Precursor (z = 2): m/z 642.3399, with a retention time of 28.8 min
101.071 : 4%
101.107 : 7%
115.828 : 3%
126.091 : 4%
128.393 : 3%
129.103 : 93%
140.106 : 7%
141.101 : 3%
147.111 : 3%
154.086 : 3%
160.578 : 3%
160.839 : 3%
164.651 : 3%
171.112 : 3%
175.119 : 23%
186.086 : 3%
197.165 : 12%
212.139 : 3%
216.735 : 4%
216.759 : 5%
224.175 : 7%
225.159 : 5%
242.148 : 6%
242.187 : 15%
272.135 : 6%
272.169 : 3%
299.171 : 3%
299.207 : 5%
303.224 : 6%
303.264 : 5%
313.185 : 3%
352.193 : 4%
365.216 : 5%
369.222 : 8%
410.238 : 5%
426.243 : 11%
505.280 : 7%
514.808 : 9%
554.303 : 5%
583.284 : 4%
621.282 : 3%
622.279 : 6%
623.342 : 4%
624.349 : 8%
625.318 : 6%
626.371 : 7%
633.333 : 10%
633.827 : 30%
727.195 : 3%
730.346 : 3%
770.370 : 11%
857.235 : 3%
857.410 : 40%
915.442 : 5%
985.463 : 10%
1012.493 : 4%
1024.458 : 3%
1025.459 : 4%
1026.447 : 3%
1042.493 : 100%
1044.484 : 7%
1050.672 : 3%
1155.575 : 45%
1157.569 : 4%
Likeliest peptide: KLGQSESQGPPR
Probability: 99%
Chemical formula: C53H90N18O19
Share of listed intensity explained: 59%
Cleavages seen: 10 of 11
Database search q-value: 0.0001
Source protein: 26S proteasome non-ATPase regulatory subunit 9 (PSMD9, O00233)
Position in protein: 123-134
Neutral mass: 1282.665 Da
Order not shown by the fragments: E6-S7
Peaks accounted for:
101.071  imm Q
101.107  a1
171.112  internal LG
175.119  y1
186.086  internal GQ
224.175  b2-H2O
225.159  b2-NH3
242.187  b2
272.169  y2
299.171  internal LGQ
299.207  b3
352.193  y3-NH3
369.222  y3
410.238  b4-NH3
426.243  y4
554.303  y5
625.318  b6-H2O
633.333  prec-H2O 2+
633.827  prec-NH3 2+
770.370  y7
857.410  y8
915.442  b9
985.463  y9
1012.493  b10
1025.459  y10-NH3
1042.493  y10
1155.575  y11

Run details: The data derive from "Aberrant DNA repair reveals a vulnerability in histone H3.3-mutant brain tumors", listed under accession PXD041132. Organism of origin: Homo sapiens. The sample: strain: U2OS; material: cells (histone gel bands from total extract). Digest: trypsin. Precursors were fragmented using HCD; instrument: Q Exactive HF.